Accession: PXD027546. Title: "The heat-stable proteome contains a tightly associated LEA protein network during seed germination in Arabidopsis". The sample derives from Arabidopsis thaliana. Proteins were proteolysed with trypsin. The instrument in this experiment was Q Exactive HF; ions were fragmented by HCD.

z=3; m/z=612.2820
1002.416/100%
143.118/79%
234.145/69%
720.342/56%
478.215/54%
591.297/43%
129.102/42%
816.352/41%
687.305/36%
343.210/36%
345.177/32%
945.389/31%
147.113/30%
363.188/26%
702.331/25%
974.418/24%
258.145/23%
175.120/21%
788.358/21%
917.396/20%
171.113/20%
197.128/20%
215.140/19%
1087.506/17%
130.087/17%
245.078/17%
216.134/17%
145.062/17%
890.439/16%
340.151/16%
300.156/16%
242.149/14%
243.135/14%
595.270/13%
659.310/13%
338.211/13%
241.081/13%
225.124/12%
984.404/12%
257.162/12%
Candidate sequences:
1) SGGERAEEEGIEIDESK [99%]
Modifications: none
Calculated mass: 1833.8228 Da
Mass error: +0.7 ppm
Bonds covered: 11 of 16
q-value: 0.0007
Interpreted peaks: 129.102: y1-H2O, 130.087: y1-NH3, 143.118: GI-CO internal, 145.062: b2, 147.113: y1, 171.113: GI internal, 215.140: IE-CO internal, 216.134: y2-H2O, 225.124: IE-H2O internal, 234.145: y2, 243.135: IE internal, 245.078: DE internal, 300.156: EGI internal, 345.177: y3-H2O, 363.188: y3, 478.215: y4, 591.297: y5, 659.310: a7, 687.305: b7, 702.331: y6-H2O, 720.342: y6, 788.358: a8, 816.352: b8, 890.439: y8, 917.396: a9, 945.389: b9, 974.418: a10, 984.404: b10-H2O, 1002.416: b10